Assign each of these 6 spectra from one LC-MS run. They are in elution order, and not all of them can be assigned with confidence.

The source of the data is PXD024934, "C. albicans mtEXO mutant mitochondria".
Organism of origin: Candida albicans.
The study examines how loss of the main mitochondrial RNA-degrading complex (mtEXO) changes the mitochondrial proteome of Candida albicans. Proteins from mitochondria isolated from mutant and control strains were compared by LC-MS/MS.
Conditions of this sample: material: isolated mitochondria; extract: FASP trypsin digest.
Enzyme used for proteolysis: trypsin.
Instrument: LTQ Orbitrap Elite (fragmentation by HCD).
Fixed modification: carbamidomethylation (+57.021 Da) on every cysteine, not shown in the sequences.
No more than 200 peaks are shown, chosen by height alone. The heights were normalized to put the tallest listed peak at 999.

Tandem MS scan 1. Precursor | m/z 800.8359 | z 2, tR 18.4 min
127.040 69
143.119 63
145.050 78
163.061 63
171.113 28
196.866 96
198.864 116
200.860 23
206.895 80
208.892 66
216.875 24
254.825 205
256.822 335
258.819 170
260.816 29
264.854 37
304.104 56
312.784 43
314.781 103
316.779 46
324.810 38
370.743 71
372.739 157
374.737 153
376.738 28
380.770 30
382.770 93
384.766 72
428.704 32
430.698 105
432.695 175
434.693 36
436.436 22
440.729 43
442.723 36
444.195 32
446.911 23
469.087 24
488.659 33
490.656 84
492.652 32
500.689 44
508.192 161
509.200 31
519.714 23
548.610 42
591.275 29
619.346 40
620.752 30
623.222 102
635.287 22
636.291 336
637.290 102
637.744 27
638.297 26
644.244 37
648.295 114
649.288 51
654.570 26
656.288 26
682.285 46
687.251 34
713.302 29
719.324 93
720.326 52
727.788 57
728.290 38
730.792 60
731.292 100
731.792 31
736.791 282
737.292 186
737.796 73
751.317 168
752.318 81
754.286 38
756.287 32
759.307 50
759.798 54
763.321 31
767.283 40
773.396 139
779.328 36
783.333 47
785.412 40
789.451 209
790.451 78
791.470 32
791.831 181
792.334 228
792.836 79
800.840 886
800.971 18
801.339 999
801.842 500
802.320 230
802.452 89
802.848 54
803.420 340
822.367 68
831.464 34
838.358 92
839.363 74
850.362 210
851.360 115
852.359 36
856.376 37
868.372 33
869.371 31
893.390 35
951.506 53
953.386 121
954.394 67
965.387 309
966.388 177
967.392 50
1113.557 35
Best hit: no reliable match

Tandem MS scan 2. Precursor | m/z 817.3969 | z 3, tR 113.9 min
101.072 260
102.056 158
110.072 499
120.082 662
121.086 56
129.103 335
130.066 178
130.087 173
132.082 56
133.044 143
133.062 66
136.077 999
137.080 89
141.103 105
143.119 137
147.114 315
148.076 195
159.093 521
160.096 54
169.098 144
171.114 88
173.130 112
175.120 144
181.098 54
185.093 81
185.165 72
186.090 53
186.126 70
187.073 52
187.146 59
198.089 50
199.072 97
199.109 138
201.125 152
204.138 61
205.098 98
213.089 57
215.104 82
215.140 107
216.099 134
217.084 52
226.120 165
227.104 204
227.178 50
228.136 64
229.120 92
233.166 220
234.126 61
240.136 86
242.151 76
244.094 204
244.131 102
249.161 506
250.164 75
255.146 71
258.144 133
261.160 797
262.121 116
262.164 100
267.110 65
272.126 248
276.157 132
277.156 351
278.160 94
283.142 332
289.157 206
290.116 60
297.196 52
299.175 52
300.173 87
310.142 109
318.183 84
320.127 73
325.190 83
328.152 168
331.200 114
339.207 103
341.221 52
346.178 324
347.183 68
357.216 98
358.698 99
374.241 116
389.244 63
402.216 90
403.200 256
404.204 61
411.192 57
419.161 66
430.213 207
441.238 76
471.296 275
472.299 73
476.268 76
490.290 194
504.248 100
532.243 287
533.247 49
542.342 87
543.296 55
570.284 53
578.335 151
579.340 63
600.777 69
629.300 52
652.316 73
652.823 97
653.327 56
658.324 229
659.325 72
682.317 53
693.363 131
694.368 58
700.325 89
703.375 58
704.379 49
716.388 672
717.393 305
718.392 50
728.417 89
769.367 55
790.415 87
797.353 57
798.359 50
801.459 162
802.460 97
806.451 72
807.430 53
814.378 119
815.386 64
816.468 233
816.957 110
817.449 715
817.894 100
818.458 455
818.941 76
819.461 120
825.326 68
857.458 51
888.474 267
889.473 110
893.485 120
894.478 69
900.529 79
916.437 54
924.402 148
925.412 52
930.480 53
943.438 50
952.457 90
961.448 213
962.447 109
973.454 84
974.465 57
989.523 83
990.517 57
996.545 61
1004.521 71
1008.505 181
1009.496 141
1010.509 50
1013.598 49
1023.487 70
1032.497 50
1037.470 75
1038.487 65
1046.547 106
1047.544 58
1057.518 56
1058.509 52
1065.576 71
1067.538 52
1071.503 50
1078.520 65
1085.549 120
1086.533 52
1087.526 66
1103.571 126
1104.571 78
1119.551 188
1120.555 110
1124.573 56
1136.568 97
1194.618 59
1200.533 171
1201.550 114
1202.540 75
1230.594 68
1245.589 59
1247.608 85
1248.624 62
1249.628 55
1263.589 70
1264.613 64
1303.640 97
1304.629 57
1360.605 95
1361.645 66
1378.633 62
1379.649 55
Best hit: YLVNGAHDSNELQDSLDGFINK via the M+1 peak [98%]
Elemental formula: C106H161N29O38
Identified fragments:
immonium Y 136.077
y2 261.160
immonium F 120.082
a2 249.161
immonium H 110.072
b2 277.156
y1-H2O 129.103
y1 147.114
immonium Q 101.072
y10-NH3 1119.551
y9 1008.505
y1-NH3 130.087
b11 1200.533
immonium E 102.056
y5 578.335
y6 693.363
y8 893.485
y3 374.241
y10-NH3 iso1 1120.555
y2-NH3 244.131
y2 iso1 262.164
y3-NH3 357.216
y10 1136.568
b2 iso1 278.160
immonium Y iso1 137.080
internal GFI 318.183
a2 iso1 250.164
y19++ 1037.470
internal DGF 320.127
y7 806.451
b11++ 600.777
b19++ 1038.487
y20-NH3++ 1078.520
y5 iso1 579.340
y6 iso1 694.368
immonium F iso1 121.086
y16++ 916.437
y17-NH3++ 943.438
b10 1071.503

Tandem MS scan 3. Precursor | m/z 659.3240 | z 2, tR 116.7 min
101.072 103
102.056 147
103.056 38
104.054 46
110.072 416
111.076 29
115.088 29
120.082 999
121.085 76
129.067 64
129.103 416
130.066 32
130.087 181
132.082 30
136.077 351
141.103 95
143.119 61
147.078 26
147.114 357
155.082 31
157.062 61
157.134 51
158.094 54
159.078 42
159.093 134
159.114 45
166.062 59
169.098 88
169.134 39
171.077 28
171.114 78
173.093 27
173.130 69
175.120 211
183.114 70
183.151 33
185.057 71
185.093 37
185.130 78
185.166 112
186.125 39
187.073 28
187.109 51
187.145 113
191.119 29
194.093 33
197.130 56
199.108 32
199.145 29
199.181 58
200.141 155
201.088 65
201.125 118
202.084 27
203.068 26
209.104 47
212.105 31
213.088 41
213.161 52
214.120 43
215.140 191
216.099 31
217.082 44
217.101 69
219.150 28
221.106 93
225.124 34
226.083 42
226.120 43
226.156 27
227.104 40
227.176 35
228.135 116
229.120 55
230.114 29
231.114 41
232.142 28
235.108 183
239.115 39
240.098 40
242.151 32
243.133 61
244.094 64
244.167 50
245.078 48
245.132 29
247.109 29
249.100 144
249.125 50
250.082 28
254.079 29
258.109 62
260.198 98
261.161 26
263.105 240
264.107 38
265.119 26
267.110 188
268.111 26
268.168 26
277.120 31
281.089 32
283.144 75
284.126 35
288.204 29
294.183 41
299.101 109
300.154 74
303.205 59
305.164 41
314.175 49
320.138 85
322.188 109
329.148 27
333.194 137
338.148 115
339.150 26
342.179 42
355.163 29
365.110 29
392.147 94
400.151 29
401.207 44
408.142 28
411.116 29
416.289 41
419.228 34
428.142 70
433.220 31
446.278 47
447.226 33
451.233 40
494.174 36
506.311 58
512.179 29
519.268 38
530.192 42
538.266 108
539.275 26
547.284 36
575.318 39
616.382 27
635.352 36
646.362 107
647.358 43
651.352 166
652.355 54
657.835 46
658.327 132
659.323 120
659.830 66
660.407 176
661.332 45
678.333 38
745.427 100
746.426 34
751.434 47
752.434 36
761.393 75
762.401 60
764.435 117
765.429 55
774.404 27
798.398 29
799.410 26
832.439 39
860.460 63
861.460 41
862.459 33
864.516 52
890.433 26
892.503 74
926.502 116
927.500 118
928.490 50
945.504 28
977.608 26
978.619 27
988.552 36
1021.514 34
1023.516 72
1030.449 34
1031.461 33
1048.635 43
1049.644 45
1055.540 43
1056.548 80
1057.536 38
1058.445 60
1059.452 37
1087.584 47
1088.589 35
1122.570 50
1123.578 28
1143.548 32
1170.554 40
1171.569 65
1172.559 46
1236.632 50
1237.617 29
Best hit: FDEPFSIAELK with a sodium ion in place of a proton (+21.982 Da) (unlocalised) [30%]
Identified fragments:
immonium F 120.082
y1-H2O 129.103
y1 147.114
b2 263.105
a2 235.108
y1-NH3 130.087
immonium E 102.056
precursor++ 659.323
y8 iso1 927.500
y8 926.502
y2 260.198
b3 392.147
immonium F iso1 121.085
precursor++ iso1 659.830
b9 1058.445
y9 1055.540
b2 iso1 264.107
y9-H2O++ 519.268
b9 iso1 1059.452
a9 1030.449
internal FSIA 419.228
a9 iso1 1031.461

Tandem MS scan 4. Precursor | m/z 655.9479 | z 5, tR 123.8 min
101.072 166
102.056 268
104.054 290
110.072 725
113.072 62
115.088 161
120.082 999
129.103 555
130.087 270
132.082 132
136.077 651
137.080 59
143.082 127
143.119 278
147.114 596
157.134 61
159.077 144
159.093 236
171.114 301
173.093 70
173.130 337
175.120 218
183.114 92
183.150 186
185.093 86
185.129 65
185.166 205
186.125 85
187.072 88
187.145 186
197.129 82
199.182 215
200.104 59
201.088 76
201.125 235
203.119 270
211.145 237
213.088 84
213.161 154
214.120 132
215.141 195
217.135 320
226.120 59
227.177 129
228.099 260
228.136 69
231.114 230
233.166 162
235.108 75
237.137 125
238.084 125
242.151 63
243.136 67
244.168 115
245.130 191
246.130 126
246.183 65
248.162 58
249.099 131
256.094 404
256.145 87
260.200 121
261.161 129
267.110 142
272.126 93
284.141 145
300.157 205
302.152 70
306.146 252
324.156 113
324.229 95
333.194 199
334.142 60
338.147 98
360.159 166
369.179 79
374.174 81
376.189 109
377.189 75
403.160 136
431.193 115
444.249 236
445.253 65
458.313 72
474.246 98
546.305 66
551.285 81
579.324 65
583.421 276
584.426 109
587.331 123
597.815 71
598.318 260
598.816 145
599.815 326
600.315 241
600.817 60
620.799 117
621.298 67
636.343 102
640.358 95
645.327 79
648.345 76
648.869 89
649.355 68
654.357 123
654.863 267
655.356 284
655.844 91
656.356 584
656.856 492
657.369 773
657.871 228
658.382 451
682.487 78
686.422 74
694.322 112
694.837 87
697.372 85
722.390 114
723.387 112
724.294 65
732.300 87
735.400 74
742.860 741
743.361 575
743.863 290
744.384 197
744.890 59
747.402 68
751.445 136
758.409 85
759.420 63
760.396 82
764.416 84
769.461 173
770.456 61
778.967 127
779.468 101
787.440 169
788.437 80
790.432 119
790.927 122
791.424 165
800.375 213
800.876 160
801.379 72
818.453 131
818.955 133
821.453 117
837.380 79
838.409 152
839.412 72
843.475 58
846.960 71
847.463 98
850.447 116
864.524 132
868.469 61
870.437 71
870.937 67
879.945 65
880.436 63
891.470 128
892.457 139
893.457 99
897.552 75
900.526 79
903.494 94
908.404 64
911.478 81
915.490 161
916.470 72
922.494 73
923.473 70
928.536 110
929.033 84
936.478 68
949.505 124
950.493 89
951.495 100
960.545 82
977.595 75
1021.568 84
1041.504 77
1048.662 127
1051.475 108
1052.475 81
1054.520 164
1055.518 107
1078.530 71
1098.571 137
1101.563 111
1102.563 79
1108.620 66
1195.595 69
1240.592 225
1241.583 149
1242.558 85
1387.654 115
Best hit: IGMFCHVGPEQVIAVHDVNSTYHVPLLLK via the M+2 peak [85%]
Elemental formula: C149H233N39O40S2
Identified fragments:
immonium F 120.082
immonium H 110.072
immonium Y 136.077
y1 147.114
y1-H2O 129.103
b2 171.114
immonium M 104.054
a2 143.119
y5 583.421
y1-NH3 130.087
immonium E 102.056
y3++ 187.145
immonium Q 101.072
b3-H2O 284.141
y14++ iso1 818.955
y14++ 818.453
y2 260.200
y5 iso1 584.426
internal PLL 324.229
y17+++ 640.358
y16++ 903.494
y6 682.487
b3 302.152
b16-NH3++ 879.945
immonium Y iso1 137.080
y23+++ 843.475

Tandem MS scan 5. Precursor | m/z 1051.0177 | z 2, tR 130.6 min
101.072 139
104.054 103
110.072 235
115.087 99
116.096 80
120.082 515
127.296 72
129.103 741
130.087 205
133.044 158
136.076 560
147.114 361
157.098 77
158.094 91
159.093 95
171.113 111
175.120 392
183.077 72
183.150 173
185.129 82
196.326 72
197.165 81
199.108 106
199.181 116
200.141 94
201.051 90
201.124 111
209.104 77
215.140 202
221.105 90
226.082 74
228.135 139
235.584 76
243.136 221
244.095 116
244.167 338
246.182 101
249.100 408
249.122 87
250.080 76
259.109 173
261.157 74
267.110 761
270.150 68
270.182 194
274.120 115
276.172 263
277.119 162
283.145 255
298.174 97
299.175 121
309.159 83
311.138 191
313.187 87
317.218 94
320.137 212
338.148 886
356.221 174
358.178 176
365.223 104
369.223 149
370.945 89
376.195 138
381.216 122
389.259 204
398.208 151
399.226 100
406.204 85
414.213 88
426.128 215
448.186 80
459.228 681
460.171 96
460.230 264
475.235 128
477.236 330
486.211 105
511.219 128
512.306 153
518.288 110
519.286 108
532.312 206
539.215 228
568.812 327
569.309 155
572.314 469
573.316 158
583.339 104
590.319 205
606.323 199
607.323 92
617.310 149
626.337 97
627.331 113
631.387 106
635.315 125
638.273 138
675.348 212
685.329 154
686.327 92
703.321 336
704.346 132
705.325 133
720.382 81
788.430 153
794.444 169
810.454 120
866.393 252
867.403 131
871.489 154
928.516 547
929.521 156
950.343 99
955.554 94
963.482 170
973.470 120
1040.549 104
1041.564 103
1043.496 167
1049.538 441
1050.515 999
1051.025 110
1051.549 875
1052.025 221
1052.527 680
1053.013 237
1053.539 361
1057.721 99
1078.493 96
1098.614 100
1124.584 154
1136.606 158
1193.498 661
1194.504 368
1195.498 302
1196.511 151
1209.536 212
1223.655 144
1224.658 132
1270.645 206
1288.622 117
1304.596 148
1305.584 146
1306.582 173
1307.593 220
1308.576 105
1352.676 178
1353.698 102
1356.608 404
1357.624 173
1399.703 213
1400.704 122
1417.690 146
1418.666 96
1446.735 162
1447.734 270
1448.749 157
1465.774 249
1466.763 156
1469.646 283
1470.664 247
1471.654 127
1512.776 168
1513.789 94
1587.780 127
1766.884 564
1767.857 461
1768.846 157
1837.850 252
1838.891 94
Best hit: FKLELYLPDDYPMCAPK via the M+1 peak [99%]
Elemental formula: C98H146N20O27S2
Identified fragments:
precursor++ 1050.515
y1-H2O 129.103
y10 1193.498
immonium Y 136.076
immonium F 120.082
y10 iso1 1194.504
y1 147.114
y2 244.167
y6 703.321
y10 iso2 1195.498
y12 1469.646
b2 276.172
y7 866.393
y11 iso1 1307.593
y1-NH3 130.087
b3 389.259
internal LEL 356.221
y11 1306.582
b6 794.444
immonium C(cam) 133.044
y10 iso3 1196.511
y7 iso1 867.403
y4 475.235
precursor++ iso1 1051.025
internal LELY 519.286
b5 631.387
immonium M 104.054
y3-NH3 298.174
internal PMCA 460.171

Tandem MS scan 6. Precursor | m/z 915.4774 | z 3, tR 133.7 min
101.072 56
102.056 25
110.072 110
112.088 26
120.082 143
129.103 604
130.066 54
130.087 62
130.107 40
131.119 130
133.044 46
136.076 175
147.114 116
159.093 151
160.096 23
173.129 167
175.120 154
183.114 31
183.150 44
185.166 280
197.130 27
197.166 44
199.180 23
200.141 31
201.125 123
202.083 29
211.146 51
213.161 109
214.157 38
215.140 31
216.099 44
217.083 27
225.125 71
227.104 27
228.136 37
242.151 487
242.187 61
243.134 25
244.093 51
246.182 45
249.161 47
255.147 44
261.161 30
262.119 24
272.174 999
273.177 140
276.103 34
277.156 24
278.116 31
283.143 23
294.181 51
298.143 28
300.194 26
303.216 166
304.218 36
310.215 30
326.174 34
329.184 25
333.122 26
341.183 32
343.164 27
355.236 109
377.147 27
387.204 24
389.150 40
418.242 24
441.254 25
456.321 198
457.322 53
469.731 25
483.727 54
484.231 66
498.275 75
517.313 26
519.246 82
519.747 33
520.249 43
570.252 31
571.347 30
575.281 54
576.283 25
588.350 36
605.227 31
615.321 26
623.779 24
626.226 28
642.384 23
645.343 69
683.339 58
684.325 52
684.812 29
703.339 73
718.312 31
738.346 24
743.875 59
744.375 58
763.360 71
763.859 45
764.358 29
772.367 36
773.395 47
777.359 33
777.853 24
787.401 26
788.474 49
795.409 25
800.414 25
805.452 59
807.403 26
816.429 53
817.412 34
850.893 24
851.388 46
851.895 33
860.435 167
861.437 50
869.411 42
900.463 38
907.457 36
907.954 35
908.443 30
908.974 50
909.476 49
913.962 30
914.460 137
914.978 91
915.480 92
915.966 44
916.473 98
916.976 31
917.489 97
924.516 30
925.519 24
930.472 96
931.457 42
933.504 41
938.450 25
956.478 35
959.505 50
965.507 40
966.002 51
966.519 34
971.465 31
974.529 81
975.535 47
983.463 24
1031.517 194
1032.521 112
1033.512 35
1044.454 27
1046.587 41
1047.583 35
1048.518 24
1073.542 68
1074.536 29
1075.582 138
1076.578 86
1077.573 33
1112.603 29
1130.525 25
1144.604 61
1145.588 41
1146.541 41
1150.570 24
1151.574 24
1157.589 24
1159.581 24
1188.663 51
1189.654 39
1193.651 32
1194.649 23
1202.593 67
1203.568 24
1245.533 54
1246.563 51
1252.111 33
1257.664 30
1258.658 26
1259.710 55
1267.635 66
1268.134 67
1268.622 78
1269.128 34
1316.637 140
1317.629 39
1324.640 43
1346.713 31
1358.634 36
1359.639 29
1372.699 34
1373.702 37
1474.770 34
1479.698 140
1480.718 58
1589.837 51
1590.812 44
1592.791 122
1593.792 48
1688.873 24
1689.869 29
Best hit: KIPDKDNIWNFDLITNLQSTDPR via the M+1 peak [99%]
Elemental formula: C122H191N33O39
Identified fragments:
y2 272.174
y9 1031.517
y1 175.120
immonium W 159.093
immonium F 120.082
y2 iso1 273.177
y9 iso1 1032.521
y8 930.472
y6 703.339
b2 242.187
y10 1144.604
b12++ 743.875
b12++ iso1 744.375
internal PDKDNI 683.339
immonium Q 101.072
y5 575.281
y7 816.429
y2-NH3 255.147
y19++ 1145.588
internal IPD 326.174
y14++ 817.412
internal PDK 341.183
internal PDKDN 570.252
b8 924.516
internal DNI 343.164
internal NFD 377.147
immonium R-NH3 112.088
internal ITN 329.184
y5 iso1 576.283
b13++ 800.414
b8 iso1 925.519
y3 387.204
immonium W iso1 160.096